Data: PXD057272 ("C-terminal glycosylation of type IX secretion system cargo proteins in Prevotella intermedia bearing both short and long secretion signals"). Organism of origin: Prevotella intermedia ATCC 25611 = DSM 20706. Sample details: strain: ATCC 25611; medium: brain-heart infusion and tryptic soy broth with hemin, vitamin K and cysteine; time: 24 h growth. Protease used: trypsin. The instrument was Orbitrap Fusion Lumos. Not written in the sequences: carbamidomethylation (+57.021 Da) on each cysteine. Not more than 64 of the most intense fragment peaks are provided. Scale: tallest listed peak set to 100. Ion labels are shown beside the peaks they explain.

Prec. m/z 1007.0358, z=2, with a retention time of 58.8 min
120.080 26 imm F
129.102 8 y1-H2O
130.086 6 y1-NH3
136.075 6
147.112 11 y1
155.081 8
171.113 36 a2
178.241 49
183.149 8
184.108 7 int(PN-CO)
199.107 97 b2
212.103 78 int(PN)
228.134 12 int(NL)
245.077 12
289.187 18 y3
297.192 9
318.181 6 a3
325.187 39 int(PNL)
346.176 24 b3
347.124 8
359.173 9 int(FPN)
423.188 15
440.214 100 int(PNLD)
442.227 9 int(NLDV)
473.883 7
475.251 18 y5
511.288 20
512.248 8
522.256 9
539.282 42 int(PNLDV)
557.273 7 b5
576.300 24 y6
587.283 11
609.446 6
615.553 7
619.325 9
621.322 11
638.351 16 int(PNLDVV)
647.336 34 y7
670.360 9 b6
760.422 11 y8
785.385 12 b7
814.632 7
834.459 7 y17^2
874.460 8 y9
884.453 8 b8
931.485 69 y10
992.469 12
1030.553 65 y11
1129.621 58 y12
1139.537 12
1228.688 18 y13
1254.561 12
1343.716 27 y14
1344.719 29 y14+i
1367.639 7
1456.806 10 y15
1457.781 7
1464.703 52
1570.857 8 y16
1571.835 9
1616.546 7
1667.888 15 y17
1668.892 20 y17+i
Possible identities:
  [Delta:H(2)C(2)]-TAFPNLDVVVGNIATGEAAK, moderate
Observed mass: 2012.057 Da